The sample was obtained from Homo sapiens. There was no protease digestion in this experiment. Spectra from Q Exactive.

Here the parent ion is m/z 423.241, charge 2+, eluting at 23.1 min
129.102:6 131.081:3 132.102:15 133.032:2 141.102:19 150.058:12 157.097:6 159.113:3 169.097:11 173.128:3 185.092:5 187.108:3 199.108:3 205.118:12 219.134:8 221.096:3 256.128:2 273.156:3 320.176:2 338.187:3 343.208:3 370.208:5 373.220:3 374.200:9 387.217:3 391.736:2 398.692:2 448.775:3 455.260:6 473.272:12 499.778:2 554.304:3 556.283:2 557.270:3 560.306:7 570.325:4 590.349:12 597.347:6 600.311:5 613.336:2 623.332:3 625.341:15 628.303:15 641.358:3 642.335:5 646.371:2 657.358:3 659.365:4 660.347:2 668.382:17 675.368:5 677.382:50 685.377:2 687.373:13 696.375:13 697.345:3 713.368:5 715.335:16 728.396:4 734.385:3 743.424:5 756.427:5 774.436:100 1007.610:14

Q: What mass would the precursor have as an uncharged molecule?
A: 844.467 Da [(m/z − 1.00728) × 2].

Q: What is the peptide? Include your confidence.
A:
1) APSGKTVSV (confidence 99%)

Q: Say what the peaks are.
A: 141.102 (a2); 157.097 (internal PS-CO); 169.097 (b2); 185.092 (internal PS); 187.108 (y2-H2O); 205.118 (y2); 256.128 (b3); 273.156 (internal SGK); 370.208 (internal PSGK); 374.200 (internal SGKT); 570.325 (internal PSGKTV); 590.349 (y6); 641.358 (b7); 659.365 (y7-H2O); 677.382 (y7); 728.396 (b8); 756.427 (y8-H2O); 774.436 (y8)